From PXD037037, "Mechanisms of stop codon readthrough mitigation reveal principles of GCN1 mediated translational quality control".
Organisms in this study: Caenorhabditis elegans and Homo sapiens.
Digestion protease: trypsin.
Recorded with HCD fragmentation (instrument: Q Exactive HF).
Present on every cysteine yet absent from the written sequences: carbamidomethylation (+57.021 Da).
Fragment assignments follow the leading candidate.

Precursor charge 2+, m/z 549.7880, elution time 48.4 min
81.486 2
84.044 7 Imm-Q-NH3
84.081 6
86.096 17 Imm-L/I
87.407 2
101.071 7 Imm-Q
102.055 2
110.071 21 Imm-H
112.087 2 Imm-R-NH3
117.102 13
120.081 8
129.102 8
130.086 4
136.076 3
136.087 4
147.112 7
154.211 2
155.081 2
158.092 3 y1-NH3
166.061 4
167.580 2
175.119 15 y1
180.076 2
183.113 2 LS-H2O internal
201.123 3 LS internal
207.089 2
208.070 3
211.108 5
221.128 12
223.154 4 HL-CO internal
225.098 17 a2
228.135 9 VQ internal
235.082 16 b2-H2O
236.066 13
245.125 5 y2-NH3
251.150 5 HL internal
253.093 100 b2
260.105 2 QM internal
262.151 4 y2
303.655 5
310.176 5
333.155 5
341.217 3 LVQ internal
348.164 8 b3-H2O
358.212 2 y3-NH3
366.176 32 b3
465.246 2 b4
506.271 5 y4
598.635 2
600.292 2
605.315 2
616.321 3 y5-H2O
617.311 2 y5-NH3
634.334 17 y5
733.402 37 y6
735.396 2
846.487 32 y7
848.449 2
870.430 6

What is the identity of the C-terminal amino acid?
R, that is, arginine.

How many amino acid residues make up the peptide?
The peptide is 9 residues long.

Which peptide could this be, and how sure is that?
DHLVQMLSR
Reliability: confident

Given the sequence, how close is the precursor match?
By calculation the m/z is 549.7899, which means an error of -3.4 ppm.

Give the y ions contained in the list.
y1, y2, y4, y5, y6 and y7.